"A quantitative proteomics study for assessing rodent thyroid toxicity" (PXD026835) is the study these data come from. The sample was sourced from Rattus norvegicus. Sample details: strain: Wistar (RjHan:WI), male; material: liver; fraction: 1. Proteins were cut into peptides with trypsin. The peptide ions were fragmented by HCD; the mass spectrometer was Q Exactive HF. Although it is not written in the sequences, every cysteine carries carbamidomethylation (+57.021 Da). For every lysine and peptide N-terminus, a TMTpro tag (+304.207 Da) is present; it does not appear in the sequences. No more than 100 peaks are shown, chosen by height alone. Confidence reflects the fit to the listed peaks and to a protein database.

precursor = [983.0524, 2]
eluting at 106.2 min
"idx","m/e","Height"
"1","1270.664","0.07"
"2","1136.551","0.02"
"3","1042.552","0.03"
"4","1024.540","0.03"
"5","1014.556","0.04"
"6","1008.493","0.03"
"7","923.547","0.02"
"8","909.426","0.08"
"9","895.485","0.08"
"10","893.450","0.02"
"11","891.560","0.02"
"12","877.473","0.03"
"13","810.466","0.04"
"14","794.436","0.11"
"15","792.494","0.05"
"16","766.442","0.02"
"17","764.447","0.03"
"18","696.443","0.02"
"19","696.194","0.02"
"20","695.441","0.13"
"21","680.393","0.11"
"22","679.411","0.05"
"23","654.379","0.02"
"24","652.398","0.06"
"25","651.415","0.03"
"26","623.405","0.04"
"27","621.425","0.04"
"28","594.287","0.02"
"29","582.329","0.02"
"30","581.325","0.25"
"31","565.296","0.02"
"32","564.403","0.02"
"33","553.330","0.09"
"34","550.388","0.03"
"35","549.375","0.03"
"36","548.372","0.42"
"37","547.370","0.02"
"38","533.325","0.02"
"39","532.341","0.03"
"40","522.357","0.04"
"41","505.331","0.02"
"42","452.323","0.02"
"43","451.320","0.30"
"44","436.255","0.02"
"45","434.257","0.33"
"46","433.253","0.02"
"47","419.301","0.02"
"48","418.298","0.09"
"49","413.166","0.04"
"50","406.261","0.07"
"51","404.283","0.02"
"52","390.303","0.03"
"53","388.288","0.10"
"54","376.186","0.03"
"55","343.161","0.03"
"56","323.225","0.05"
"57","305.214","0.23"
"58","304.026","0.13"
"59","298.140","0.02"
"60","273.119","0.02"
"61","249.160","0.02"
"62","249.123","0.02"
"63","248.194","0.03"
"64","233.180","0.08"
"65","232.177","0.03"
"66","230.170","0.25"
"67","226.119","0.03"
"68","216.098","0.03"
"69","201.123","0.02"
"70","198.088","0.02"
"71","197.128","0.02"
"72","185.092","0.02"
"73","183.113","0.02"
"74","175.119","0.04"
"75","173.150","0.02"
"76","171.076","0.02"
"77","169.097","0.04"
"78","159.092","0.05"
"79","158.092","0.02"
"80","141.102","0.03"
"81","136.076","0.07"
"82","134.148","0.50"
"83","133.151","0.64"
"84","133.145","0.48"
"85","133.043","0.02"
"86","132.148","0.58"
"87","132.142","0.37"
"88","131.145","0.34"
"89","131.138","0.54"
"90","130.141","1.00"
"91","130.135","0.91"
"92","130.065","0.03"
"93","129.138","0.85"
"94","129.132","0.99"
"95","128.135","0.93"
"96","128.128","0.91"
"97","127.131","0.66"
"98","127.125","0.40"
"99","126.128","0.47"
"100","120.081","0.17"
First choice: EFVNTFIDFPK, probability 0.99
Molecular formula: C82[13C]14H143N15[15N]4O24 | Monoisotopic mass: 1964.0904 Da | Share of listed intensity explained: 87% | Backbone bonds with an ion: 10 of 10 | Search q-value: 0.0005 | Neutral mass: 1964.090 Da | Order taken from the database: none
Matched peaks: immonium F at 120.081; reporter ion at 126.128; reporter ion at 127.125; reporter ion at 127.131; reporter ion at 128.128; reporter ion at 128.135; reporter ion at 129.132; reporter ion at 129.138; reporter ion at 130.135; reporter ion at 130.141; reporter ion at 131.138; reporter ion at 131.145; reporter ion at 132.142; reporter ion at 132.148; reporter ion at 133.145; reporter ion at 133.151; reporter ion at 134.148; int. NT-18 at 198.088; int. NT at 216.098; int. TF at 249.123; tag ion at 305.214; int. FID at 376.186; a1 at 406.261; b1 at 434.257; y1 at 451.320; y1+i at 452.323; y2 at 548.372; y2+i at 549.375; a2 at 553.330; b2 at 581.325; b2+i at 582.329; a3 at 652.398; b3 at 680.393; y3 at 695.441; y3+i at 696.443; a4 at 766.442; b4 at 794.436; y4 at 810.466; b5-18 at 877.473; b5 at 895.485; y5 at 923.547; a6 at 1014.556; b6-18 at 1024.540; b6 at 1042.552; b8 at 1270.664